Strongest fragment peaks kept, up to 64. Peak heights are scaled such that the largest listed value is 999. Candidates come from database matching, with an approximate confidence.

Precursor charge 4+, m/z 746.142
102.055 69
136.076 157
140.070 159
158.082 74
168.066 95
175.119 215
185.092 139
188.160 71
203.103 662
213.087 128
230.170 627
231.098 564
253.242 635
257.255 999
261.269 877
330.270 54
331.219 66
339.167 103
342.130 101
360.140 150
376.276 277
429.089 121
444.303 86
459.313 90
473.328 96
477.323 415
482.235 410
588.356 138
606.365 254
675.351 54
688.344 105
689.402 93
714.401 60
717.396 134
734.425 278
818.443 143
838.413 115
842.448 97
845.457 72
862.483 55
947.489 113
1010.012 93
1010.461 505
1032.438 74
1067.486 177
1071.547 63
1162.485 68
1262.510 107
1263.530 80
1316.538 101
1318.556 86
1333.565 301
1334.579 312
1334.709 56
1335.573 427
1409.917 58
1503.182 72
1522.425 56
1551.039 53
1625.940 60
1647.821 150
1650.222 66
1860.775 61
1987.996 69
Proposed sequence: TEETETK[+229.1629]EPEK[+229.1629]EETQQETK[+229.1629]
Probability: 90%
Backbone bonds with an ion: 8 of 18
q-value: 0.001
From protein: 5'-AMP-activated protein kinase subunit beta-1 (MGAL_10B085667, A0A8B6BQ82)
Residues the ladder does not order: T1-E2, T4-E13
Peaks accounted for:
m/z 203.103: a2
m/z 230.170: whole tag
m/z 231.098: b2
m/z 477.323: y2
m/z 734.425: y4
m/z 376.276: y1
m/z 606.365: y3
m/z 360.140: b3
m/z 588.356: y3-H2O
m/z 717.396: y4-NH3
m/z 213.087: b2-H2O
m/z 342.130: b3-H2O
m/z 842.448: int PEK[+229.1629]EE
m/z 689.402: int TETK[+229.1629]
m/z 1010.012: b13++
m/z 459.313: y2-H2O
m/z 845.457: y5-NH3
m/z 102.055: Imm-E
m/z 862.483: y5

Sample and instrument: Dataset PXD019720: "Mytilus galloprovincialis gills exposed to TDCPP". Species: Mytilus galloprovincialis. Proteins were cut into peptides with trypsin. Data were collected on LTQ Orbitrap Elite.